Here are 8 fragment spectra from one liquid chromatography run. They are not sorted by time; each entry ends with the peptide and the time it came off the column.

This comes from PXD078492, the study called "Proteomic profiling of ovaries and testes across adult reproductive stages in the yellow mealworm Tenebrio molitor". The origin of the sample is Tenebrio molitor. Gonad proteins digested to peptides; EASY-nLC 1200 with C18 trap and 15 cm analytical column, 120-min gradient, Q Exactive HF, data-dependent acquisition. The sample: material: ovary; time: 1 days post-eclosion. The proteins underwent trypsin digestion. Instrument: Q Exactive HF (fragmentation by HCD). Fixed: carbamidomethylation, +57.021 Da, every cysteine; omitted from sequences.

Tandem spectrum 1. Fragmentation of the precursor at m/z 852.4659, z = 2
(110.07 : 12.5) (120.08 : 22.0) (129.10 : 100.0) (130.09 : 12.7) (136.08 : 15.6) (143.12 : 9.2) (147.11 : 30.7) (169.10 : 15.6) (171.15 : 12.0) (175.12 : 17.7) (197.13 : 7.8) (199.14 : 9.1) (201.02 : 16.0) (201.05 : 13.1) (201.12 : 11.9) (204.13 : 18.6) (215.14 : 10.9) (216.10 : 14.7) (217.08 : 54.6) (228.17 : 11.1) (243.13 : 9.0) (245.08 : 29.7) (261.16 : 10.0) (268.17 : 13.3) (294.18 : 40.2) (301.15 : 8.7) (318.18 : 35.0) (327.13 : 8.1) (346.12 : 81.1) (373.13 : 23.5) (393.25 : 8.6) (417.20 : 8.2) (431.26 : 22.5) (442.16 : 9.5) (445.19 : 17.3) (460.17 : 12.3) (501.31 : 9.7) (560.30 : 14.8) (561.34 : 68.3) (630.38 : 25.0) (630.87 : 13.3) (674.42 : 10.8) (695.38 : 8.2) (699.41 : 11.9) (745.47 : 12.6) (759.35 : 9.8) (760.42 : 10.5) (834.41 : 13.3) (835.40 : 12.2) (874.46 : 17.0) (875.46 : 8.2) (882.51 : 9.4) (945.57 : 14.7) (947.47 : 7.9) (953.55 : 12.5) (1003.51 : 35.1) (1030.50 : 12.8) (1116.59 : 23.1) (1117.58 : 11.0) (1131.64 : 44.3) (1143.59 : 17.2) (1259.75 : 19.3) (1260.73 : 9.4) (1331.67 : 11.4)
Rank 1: SEEVKGETVALPAVFK
ID confidence: almost certain
Assignments:
* 129.10 = y1-H2O
* 346.12 = b3
* 561.34 = y5
* 217.08 = b2
* 1131.64 = y11
* 294.18 = y2
* 147.11 = y1
* 120.08 = Imm-F
* 445.19 = b4
* 1143.59 = b11
* 169.10 = int. PA
* 945.57 = y9
* 268.17 = int. PAV
* 1030.50 = b10
* 130.09 = y1-NH3
* 201.12 = int. TV
* 228.17 = int. VK
* 674.42 = y6
* 759.35 = b7
* 393.25 = y3
* 417.20 = a4
Another precursor seems to contribute: DEQSQIENSLEINGK (2+, m/z 852.41): y2 204.13, b2 245.08, y3 318.18, b3 373.13, y4 431.26, b4 460.17, y5 560.30, y7 760.42, y8 874.46, y9 1003.51, y10 1116.59
tR = 80.2 min

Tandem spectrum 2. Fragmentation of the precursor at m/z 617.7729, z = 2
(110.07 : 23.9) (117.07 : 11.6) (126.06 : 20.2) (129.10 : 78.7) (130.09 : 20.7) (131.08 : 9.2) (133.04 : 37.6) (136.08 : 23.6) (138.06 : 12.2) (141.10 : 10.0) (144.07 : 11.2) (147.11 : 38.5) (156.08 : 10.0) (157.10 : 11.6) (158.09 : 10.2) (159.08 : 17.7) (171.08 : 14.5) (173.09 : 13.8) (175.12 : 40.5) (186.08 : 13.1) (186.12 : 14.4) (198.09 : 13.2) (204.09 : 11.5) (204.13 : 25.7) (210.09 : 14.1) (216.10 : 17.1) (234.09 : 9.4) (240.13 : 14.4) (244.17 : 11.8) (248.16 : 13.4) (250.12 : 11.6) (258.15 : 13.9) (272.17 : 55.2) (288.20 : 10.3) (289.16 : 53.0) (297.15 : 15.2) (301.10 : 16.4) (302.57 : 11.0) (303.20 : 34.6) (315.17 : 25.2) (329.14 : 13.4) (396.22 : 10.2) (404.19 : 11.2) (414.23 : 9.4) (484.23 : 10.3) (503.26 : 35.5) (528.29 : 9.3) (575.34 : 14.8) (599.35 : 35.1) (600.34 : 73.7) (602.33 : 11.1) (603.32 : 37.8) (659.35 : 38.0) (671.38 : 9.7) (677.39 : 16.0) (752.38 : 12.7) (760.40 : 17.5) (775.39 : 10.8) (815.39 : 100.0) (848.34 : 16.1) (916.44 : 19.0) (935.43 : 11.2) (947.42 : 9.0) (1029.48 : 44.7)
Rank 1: GTCTPDGEELR
ID confidence: almost certain
Assignments:
* 815.39 = y7
* 175.12 = y1
* 603.32 = y5
* 133.04 = Imm-C(cam)
* 916.44 = y8
* 159.08 = b2
* 301.10 = b3-H2O
* 288.20 = y2
* 158.09 = y1-NH3
* 131.08 = a2
tR = 27.4 min

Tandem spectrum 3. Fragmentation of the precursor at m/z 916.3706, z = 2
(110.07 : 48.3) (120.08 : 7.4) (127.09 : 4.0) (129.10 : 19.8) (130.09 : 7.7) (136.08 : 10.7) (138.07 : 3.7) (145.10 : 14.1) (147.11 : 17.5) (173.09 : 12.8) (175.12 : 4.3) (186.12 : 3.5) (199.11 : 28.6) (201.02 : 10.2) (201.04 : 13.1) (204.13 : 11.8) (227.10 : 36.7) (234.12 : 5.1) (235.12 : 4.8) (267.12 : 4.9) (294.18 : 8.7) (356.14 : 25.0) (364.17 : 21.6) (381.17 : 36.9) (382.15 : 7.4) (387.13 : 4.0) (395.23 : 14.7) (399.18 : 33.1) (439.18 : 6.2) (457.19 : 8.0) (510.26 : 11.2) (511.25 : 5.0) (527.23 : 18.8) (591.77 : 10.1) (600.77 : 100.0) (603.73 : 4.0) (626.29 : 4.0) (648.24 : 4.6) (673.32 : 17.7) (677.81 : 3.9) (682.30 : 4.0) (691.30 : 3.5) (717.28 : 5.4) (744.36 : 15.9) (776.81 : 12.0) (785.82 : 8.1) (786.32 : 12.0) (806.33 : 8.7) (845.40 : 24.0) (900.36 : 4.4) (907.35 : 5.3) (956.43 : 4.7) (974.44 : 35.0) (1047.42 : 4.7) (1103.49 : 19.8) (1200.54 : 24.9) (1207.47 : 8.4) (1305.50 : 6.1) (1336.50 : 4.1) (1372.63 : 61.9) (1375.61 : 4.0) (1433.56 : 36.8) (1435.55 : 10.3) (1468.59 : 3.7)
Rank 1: NFHPECFNCVYCGK
ID confidence: almost certain
Assignments:
* 110.07 = Imm-H
* 381.17 = b3-H2O
* 1433.56 = y11
* 399.18 = b3
* 364.17 = y3
* 129.10 = y1-H2O
* 527.23 = y4
* 147.11 = y1
* 786.32 = y6
* 776.81 = y12-H2O++
* 204.13 = y2
* 136.08 = Imm-Y
* 1207.47 = y9
* 785.82 = y12++
* 130.09 = y1-NH3
* 382.15 = b3-NH3
* 120.08 = Imm-F
* 1305.50 = b10
* 717.28 = y11++
* 907.35 = p-H2O++
* 234.12 = a2
* 1047.42 = y8
* 648.24 = int. PECFN
* 900.36 = y7
* 1336.50 = y10
* 603.73 = b9++
* 626.29 = y5
* 387.13 = int. PEC
* 1468.59 = b11
* 186.12 = y2-H2O
tR = 64.7 min

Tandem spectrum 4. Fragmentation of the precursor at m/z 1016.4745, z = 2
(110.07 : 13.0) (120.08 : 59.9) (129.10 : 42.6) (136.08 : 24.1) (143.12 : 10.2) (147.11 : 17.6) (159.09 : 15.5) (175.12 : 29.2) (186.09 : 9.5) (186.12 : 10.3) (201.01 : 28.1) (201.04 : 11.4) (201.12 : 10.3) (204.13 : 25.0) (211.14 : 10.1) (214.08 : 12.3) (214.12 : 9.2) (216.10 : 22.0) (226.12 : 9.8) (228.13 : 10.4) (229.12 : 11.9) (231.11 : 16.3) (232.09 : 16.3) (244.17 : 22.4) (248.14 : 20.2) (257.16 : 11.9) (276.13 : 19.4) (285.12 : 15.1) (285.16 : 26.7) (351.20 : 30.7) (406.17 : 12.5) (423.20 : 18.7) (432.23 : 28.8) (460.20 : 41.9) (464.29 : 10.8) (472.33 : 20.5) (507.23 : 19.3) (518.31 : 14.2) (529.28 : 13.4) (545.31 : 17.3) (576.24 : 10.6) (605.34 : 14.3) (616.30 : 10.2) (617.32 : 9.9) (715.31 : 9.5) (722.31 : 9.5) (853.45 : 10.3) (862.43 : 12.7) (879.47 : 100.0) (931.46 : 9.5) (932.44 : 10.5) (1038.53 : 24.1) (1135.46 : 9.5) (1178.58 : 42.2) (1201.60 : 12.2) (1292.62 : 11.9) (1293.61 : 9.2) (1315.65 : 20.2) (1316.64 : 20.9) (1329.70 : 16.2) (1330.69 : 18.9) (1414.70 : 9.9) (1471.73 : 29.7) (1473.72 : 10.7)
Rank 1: QFFTSENPSDPGNFIFGK
ID confidence: almost certain
Assignments:
* 879.47 = y8
* 120.08 = Imm-F
* 129.10 = y1-H2O
* 1178.58 = y11
* 351.20 = y3
* 432.23 = int. GNFI
* 204.13 = y2
* 248.14 = a2
* 276.13 = b2
* 507.23 = b4-NH3
* 423.20 = b3
* 147.11 = y1
* 529.28 = int. PGNFI
* 406.17 = b3-NH3
* 1292.62 = y12
* 464.29 = y4
* 186.12 = y2-H2O
* 722.31 = b6-H2O
* 1135.46 = b10-H2O
tR = 110.3 min

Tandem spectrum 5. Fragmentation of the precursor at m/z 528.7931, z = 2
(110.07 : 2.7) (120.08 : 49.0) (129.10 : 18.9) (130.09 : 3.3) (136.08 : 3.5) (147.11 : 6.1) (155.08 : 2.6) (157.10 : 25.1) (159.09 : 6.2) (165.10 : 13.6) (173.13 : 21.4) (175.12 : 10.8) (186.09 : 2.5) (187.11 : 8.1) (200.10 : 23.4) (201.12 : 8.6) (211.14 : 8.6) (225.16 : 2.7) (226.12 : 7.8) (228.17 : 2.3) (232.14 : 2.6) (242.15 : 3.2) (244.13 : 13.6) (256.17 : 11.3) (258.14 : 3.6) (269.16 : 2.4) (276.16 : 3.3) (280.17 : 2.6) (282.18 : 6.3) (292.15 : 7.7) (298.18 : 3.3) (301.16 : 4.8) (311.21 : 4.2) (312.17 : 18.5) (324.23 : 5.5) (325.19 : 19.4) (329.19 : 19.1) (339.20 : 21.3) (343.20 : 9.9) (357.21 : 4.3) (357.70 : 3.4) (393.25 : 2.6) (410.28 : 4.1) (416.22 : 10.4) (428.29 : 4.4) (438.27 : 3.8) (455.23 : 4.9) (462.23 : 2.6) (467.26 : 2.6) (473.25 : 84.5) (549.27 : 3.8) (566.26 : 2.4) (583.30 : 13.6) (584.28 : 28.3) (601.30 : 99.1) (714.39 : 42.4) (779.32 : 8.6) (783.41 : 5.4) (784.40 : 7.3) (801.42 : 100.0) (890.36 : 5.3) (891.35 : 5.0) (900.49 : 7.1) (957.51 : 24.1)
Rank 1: VGVSIQGSPGR
ID confidence: almost certain
Assignments:
* 801.42 = y8
* 601.30 = y6
* 473.25 = y5
* 714.39 = y7
* 584.28 = y6-NH3
* 157.10 = b2
* 957.51 = y10
* 173.13 = int. SI-CO
* 325.19 = b4-H2O
* 329.19 = y3
* 129.10 = a2
* 312.17 = y3-NH3
* 583.30 = y6-H2O
* 244.13 = int. GVS
* 256.17 = b3
* 175.12 = y1
* 416.22 = y4
* 343.20 = b4
* 201.12 = int. SI
* 187.11 = int. VS
* 226.12 = int. GVS-H2O
* 292.15 = y6-H2O++
* 784.40 = y8-NH3
* 900.49 = y9
* 783.41 = y8-H2O
* 455.23 = y5-H2O
* 301.16 = y6++
* 357.21 = int. GVSI
* 438.27 = b5-H2O
* 357.70 = y7++
* 242.15 = int. IQ
* 155.08 = int. PG
* 232.14 = y2
* 186.09 = int. QG
* 228.17 = a3
tR = 36.4 min

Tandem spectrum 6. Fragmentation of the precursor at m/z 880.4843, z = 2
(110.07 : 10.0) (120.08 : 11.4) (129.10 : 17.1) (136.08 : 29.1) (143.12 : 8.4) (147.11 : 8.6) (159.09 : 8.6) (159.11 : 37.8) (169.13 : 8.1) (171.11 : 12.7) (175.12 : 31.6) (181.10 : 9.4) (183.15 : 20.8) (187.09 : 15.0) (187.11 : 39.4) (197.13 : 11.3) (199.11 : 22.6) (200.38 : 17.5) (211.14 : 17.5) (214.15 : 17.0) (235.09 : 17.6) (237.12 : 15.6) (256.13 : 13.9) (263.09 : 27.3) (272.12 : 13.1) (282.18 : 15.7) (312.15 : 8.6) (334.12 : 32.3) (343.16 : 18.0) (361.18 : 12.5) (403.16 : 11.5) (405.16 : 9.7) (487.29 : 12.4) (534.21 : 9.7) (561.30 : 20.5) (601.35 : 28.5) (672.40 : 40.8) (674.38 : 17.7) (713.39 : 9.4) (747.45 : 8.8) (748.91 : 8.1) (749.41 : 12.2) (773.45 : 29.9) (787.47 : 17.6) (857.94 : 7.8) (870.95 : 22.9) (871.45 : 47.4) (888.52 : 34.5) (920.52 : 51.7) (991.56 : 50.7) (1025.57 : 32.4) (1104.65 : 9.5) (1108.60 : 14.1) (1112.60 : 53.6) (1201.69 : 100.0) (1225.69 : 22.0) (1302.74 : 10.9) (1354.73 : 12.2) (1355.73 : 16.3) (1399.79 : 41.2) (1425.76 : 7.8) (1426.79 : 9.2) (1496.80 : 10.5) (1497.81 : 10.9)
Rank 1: SVSSPTPLAFTPTSVLR
ID confidence: almost certain
Assignments:
* 1201.69 = y11
* 920.52 = y8
* 991.56 = y9
* 1399.79 = y13
* 672.40 = y6
* 187.11 = b2
* 159.11 = a2
* 175.12 = y1
* 773.45 = y7
* 601.35 = y11++
* 343.16 = b4-H2O
* 282.18 = int. PLA
* 256.13 = b3-H2O
* 272.12 = int. SSP
* 120.08 = Imm-F
* 1302.74 = y12
* 1104.65 = y10
tR = 104.0 min

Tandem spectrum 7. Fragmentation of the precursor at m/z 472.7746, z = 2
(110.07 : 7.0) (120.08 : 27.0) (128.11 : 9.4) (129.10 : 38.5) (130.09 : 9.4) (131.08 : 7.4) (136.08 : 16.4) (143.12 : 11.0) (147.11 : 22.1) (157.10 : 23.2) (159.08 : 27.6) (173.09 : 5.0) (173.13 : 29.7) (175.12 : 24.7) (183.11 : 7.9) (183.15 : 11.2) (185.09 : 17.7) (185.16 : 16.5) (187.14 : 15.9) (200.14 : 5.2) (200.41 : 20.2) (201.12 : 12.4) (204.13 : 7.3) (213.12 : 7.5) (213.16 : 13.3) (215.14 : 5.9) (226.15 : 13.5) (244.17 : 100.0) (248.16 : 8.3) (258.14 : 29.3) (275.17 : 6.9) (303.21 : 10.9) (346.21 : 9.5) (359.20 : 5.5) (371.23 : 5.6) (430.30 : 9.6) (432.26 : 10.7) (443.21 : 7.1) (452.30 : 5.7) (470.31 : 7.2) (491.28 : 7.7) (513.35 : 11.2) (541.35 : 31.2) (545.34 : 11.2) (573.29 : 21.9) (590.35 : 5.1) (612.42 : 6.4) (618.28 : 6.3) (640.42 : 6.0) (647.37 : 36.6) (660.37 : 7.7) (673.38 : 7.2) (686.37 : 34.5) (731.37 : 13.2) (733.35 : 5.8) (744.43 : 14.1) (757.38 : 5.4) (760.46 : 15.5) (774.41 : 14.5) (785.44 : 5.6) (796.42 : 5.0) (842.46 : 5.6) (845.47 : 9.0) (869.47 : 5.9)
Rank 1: VTADVIAAGK
ID confidence: almost certain
Assignments:
* 244.17 = a3
* 129.10 = y1-H2O
* 173.13 = a2
* 258.14 = y3-NH3
* 147.11 = y1
* 744.43 = y8
* 201.12 = b2
* 346.21 = y4
* 130.09 = y1-NH3
* 845.47 = y9
* 183.11 = b2-H2O
* 204.13 = y2
* 673.38 = y7
* 275.17 = y3
Another precursor seems to contribute: RLVTAVNDIEKR (3+, m/z 471.94): y1 175.12, y2 303.21, y3 432.26, b5 541.35, y4 545.34, y5 660.37, y6 774.41
tR = 32.4 min

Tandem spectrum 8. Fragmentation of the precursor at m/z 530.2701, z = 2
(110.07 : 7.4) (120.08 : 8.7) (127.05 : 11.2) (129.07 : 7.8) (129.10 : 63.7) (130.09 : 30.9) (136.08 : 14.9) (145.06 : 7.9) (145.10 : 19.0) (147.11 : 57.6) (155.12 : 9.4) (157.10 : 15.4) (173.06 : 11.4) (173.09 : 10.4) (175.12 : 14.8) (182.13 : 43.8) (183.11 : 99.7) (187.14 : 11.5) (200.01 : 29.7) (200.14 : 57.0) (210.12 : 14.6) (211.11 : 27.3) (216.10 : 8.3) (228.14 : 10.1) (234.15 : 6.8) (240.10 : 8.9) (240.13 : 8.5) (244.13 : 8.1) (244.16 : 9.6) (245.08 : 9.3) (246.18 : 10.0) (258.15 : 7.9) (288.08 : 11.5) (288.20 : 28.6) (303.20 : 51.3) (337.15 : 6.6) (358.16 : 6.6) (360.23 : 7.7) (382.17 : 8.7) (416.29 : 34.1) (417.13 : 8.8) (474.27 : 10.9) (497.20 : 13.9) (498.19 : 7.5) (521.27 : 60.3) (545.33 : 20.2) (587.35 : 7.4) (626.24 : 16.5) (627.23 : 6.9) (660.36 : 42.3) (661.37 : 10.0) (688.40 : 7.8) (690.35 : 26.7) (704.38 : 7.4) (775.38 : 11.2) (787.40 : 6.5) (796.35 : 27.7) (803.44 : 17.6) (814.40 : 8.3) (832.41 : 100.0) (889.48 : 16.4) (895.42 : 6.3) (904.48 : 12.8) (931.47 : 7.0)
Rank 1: QVGDDEIGVK
ID confidence: almost certain
Assignments:
* 832.41 = y8
* 129.10 = y1-H2O
* 521.27 = p-H2O++
* 147.11 = y1
* 200.14 = a2
* 303.20 = y3
* 660.36 = y6
* 416.29 = y4
* 130.09 = y1-NH3
* 796.35 = b8-H2O
* 211.11 = b2-NH3
* 545.33 = y5
* 626.24 = b6-H2O
* 157.10 = int. VG
* 210.12 = b2-H2O
* 497.20 = b5-H2O
* 288.08 = int. GDD
* 173.06 = int. GD
* 775.38 = y7
* 228.14 = b2
* 246.18 = y2
* 245.08 = int. DE
* 417.13 = int. GDDE
* 382.17 = b4-H2O
* 814.40 = y8-H2O
* 145.06 = int. GD-CO
* 498.19 = b5-NH3
* 931.47 = y9
* 627.23 = b6-NH3
* 358.16 = int. DEI
* 895.42 = b9-H2O
tR = 32.5 min